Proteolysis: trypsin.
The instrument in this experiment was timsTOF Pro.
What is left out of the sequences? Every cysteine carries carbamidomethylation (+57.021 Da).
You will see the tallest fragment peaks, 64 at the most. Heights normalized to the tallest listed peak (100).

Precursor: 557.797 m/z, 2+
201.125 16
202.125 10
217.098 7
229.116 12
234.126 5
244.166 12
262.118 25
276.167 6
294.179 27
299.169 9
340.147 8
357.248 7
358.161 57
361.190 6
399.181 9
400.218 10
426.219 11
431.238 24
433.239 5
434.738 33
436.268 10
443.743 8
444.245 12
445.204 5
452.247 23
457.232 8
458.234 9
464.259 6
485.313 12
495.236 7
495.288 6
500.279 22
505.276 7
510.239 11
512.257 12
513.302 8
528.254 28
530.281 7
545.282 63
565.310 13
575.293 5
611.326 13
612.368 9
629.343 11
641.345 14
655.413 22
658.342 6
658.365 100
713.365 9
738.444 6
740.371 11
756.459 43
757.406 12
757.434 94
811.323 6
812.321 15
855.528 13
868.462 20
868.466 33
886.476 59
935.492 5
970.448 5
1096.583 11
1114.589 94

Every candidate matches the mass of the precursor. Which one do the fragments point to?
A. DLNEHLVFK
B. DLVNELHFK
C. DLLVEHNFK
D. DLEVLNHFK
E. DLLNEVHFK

D, which is DLEVLNHFK.

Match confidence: secure, 99%
Fragment annotation:
* 201.125 = a2
* 229.116 = b2
* 294.179 = y2
* 340.147 = b3-H2O
* 358.161 = b3
* 431.238 = y3
* 434.738 = y7-H2O²⁺
* 443.743 = y7²⁺
* 457.232 = b4
* 464.259 = internal VLNH
* 500.279 = y8²⁺
* 512.257 = internal LNHF
* 528.254 = y4-NH3
* 545.282 = y4
* 641.345 = y5-NH3
* 658.365 = y5
* 757.434 = y6
* 868.466 = y7-H2O
* 886.476 = y7
* 1114.589 = p